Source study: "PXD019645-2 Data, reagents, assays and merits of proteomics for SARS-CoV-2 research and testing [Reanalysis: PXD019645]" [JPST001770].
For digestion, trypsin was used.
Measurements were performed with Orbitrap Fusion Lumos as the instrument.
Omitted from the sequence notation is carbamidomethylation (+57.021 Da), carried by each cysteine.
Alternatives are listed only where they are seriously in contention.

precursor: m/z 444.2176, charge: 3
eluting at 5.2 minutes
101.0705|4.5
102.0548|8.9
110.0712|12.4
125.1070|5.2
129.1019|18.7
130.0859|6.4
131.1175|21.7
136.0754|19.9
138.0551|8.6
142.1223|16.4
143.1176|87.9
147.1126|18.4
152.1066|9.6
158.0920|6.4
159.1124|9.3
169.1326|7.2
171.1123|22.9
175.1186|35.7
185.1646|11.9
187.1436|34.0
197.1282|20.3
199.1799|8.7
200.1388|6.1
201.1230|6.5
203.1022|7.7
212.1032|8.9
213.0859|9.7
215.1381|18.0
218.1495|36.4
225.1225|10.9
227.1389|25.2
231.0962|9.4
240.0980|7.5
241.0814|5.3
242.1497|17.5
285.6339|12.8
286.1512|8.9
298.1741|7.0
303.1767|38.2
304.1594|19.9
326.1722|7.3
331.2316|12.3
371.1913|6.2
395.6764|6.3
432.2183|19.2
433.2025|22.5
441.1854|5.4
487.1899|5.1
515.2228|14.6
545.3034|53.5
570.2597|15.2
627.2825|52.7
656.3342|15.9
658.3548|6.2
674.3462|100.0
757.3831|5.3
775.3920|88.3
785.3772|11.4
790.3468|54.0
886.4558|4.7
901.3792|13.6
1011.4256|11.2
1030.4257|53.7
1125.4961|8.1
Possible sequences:
#1 AVLQEYGHEER 99%
Bond coverage: 7 of 10
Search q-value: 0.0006
Order taken from the database: A1-V2, L3-E5
Annotated peaks:
Q immonium 101.0705
E immonium 102.0548
H immonium 110.0712
Y immonium 136.0754
a2 143.1176
y1-NH3 158.0920
b2 171.1123
y1 175.1186
y4^2+ 285.6339
y2-H2O 286.1512
y2 304.1594
internal LQE 371.1913
y6^2+ 395.6764
y3 433.2025
internal EYGH 487.1899
y8-H2O^2+ 515.2228
y4 570.2597
y5 627.2825
y6 790.3468
y7-H2O 901.3792
y8-NH3 1030.4257